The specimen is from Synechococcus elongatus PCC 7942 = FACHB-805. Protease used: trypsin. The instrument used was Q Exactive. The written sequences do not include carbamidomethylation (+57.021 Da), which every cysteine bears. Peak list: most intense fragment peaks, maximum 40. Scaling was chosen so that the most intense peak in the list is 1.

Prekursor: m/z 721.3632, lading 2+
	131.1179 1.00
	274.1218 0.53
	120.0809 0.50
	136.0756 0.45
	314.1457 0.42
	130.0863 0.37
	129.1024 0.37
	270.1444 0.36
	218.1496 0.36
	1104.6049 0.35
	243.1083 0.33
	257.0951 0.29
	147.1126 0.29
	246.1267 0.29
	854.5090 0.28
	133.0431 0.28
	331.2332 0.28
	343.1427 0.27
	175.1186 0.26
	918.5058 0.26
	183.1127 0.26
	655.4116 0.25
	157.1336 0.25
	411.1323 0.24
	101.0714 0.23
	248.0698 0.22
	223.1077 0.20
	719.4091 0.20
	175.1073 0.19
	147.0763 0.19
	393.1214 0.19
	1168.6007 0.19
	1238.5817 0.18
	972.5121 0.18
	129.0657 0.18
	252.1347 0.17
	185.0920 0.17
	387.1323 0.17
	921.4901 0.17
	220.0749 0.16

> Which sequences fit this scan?
1. ICSYAQGM[Oxidation]ALLAK	near certain

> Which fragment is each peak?
101.07: immonium Q | 129.10: y1-H2O | 130.09: y1-NH3 | 133.04: immonium C(cam) | 136.08: immonium Y | 147.11: y1 | 218.15: y2 | 246.13: a2 | 274.12: b2 | 331.23: y3 | 343.14: b3-H2O | 393.12: int. CSY-H2O | 411.13: int. CSY | 655.41: y7-CH4SO | 719.41: y7 | 854.51: y9-CH4SO | 918.51: y9 | 1104.60: y11-CH4SO | 1168.60: y11

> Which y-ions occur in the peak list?
y1, y2, y3, y7, y9 and y11.